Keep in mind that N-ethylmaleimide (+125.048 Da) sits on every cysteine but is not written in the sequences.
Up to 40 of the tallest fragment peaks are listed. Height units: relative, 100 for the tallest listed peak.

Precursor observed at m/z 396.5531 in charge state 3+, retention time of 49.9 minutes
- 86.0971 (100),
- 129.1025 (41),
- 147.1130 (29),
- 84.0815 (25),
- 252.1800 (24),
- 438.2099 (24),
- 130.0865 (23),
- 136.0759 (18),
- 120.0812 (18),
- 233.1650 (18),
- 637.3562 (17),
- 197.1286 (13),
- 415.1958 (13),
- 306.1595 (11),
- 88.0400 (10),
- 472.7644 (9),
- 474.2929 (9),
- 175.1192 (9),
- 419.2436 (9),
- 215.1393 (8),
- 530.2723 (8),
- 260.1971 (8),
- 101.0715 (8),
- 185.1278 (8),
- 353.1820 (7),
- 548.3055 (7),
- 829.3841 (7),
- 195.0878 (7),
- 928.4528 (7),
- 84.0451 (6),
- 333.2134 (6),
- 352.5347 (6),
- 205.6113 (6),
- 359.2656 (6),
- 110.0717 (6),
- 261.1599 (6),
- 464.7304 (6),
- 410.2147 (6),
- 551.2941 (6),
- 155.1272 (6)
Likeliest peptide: DKGHIYDVLK
Confidence: 99%
Share of listed intensity explained: 67%; Bonds covered: 7 of 9; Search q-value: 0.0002
Annotated peaks: immonium K-NH3 84.0815; immonium L/I 86.0971; a1+ 88.0400; immonium H 110.0717; y1-H2O+ 129.1025; y1-NH3+ 130.0865; immonium Y 136.0759; y1+ 147.1130; int. GH 195.0878; y2+ 260.1971; y3+ 359.2656; a4+ 410.2147; b7++ 415.1958; b4+ 438.2099; b8++ 464.7304; y8++ 472.7644; y4+ 474.2929; b5+ 551.2941; y5+ 637.3562; b7+ 829.3841; b8+ 928.4528

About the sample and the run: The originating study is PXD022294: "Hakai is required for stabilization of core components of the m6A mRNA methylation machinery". The sample was sourced from Drosophila melanogaster. Enzyme: trypsin. Instrument: Q Exactive Plus (fragmentation by HCD).